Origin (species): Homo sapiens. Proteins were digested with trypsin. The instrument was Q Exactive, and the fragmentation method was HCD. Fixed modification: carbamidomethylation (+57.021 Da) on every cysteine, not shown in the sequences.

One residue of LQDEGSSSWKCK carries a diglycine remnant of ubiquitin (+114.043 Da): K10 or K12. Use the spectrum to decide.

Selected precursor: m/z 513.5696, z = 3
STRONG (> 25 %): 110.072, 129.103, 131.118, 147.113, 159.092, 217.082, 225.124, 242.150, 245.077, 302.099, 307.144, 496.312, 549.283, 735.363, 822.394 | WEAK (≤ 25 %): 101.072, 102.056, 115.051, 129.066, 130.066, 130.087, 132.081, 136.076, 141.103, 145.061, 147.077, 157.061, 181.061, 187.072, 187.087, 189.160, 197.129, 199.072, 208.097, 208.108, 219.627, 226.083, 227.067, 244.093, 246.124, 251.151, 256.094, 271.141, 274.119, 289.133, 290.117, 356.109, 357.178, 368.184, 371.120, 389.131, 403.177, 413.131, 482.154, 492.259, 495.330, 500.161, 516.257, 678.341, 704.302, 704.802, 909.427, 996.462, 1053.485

The location is K10: LQDEGSSSWK(gg)CK. With the modification on K10 there is a fit to y1 at 147.113 and y2 at 307.144; with it on K12 there is not.

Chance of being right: 99%
Fragment annotation: y2 307.144; immonium W 159.092; y3 549.283; internal-DE-CO 217.082; internal-DE 245.077; b2 242.150; y4 735.363; b2-NH3 225.124; y1-H2O 129.103; y1 147.113; internal-DEG 302.099; y5 822.394; y6 909.427; y1-NH3 130.087; internal-DE-H2O 227.067; internal-QD 244.093; internal-K(gg)C 403.177; internal-EG 187.072; immonium E 102.056; y8 1053.485; y2-H2O 289.133; b3 357.178; y11-NH3++ 704.802; y7 996.462; y4++ 368.184; internal-SW-CO 246.124; internal-GS 145.061; internal-SWK(gg) 516.257; immonium Q 101.072; internal-SW 274.119; y2-NH3 290.117; y11-H2O++ 704.302; internal-DEGS 389.131